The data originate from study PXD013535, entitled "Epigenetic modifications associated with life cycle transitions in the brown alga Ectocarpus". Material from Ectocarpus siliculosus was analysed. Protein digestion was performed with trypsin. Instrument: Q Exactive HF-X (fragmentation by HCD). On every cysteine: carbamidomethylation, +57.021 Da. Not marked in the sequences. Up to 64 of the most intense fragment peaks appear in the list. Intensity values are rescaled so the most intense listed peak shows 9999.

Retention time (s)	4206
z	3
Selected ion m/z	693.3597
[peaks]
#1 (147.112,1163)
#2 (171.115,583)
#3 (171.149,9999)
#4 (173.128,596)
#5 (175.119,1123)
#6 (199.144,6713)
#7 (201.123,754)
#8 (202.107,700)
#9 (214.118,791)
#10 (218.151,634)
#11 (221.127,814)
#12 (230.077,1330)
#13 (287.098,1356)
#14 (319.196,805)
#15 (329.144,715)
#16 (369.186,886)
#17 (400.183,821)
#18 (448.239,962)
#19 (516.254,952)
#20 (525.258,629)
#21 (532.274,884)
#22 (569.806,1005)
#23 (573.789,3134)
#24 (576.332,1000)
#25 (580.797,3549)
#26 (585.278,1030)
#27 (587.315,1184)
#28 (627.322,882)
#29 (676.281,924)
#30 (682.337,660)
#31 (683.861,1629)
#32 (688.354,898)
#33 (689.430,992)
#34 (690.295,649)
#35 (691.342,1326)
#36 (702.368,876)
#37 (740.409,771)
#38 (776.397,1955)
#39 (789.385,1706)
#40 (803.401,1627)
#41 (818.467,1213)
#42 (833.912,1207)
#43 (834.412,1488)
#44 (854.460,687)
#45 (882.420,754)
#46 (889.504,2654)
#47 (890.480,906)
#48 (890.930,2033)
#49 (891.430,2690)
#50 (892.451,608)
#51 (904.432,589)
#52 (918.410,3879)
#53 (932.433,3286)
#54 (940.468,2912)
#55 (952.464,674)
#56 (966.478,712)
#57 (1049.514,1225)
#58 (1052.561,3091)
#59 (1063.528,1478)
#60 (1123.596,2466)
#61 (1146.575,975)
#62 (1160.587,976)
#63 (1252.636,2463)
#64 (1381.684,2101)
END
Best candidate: VVVNDGLEEAYAELKETAK [firm, 99%]
Modified residues: none | Mass error: -0.3 ppm | Explained intensity: 57% | Bond coverage: 15 of 18 | Protein's organism: Ectocarpus siliculosus
Fragment assignments:
147.112  y1
218.151  y2
319.196  y3
448.239  y4
576.332  y5
818.467  y7
889.504  y8
1052.561  y9
1123.596  y10
1252.636  y11
1381.684  y12
691.342  y12 2+
776.397  y14 2+
833.912  y15 2+
890.930  y16 2+
940.468  y17 2+
199.144  b2
966.478  b18 2+
201.123  y2-NH3
682.337  y12-H2O 2+
882.420  y16-NH3 2+
171.149  a2
214.118  int(VN)
230.077  int(ND)
287.098  int(NDG)
329.144  int(VND)
400.183  int(NDGL)
834.412  y15 2+ isotope
891.430  y16 2+ isotope